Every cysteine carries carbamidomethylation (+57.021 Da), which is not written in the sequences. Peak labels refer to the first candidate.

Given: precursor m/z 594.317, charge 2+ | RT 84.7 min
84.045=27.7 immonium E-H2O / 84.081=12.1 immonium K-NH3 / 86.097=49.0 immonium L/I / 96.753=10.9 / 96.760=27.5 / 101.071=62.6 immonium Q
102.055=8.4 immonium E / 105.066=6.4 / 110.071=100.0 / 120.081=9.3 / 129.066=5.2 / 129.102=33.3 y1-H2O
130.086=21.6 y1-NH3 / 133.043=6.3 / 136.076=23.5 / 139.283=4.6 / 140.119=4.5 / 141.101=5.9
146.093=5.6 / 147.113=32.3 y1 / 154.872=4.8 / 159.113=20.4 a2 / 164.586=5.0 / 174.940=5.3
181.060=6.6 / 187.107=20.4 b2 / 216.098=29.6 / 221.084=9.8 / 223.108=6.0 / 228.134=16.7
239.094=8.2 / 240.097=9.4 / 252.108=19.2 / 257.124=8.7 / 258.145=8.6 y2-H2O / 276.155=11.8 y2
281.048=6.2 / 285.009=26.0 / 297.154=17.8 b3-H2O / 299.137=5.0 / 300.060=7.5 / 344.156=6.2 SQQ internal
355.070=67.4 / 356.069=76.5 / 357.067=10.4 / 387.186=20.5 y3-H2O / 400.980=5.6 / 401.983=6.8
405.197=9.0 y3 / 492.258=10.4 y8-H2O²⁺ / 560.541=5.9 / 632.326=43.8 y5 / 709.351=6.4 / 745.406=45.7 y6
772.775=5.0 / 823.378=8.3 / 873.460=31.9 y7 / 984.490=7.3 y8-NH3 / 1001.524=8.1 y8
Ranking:
1) VSQQLNLEEK, probability 0.99
Formula: C50H86N14O19; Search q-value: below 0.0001; Protein match: FERM domain-containing protein (TRIADDRAFT_64069, B3S275); Order taken from the database: V1-S2, N6-L7

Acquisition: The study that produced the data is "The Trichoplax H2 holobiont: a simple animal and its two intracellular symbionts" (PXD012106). Derived from Trichoplax sp. H2. Sample details: material: whole animals. The proteins were cleaved with trypsin. Acquired on Q Exactive with HCD.